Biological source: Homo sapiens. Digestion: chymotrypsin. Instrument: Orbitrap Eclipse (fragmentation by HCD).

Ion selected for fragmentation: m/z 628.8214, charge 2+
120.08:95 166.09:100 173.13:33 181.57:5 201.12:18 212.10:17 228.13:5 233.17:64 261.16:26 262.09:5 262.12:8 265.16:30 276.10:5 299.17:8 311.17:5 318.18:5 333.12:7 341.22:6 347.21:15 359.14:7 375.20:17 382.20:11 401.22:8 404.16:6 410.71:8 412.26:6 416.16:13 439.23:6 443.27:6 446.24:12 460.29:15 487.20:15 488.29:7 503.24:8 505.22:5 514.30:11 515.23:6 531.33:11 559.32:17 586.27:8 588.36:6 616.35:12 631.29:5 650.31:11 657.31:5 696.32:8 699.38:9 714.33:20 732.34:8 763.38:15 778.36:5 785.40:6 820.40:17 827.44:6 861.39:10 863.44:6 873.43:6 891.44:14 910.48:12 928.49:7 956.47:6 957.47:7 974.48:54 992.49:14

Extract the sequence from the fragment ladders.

The 2+ precursor ion, m/z 628.8214, has neutral mass 1255.628 Da.

b ions: N-terminus first, starting mass one proton (1.007):
b2 261.16: +260.15 = a gap that could be F + L/I
b3 318.18: +57.02 = G
b4 375.20: +57.02 = G
b5 488.29: +113.09 = L/I
b6 559.32: +71.03 = A
b7 616.35: +57.03 = G
b8 763.38: +147.03 = M(+15.99)
b9 820.40: +57.02 = G
b10 891.44: +71.04 = A
b11 992.49: +101.05 = T
Interval from the last b ion to the full peptide (MH+ less H2O): 246.13 = a gap that could be F + V

Putting the steps together: <260.15>GGLAGM[+15.9949]GAT<246.13>. This is not a full sequence. Read L as L or I.

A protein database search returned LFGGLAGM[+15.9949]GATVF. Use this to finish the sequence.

Gap 260.15 -> LF (260.152)
Gap 246.13 -> VF (246.137)
Peptide mass: 1255.627 Da (calculated).

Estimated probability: 0.99
Fragment annotation: 120.08 -> immonium F | 166.09 -> y1 | 173.13 -> TV-CO internal | 201.12 -> TV internal | 228.13 -> GGL internal | 233.17 -> a2 | 261.16 -> b2 | 262.09 -> GM[+15.9949]G internal | 262.12 -> FGG internal | 265.16 -> y2 | 276.10 -> AGM[+15.9949] internal | 299.17 -> GGLA internal | 318.18 -> b3 | 333.12 -> AGM[+15.9949]G internal | 347.21 -> a4 | 375.20 -> b4 | 460.29 -> a5 | 488.29 -> b5 | 531.33 -> a6 | 559.32 -> b6 | 616.35 -> b7 | 763.38 -> b8 | 820.40 -> b9 | 873.43 -> b10-H2O | 891.44 -> b10 | 928.49 -> b11-CH4SO | 974.48 -> b11-H2O | 992.49 -> b11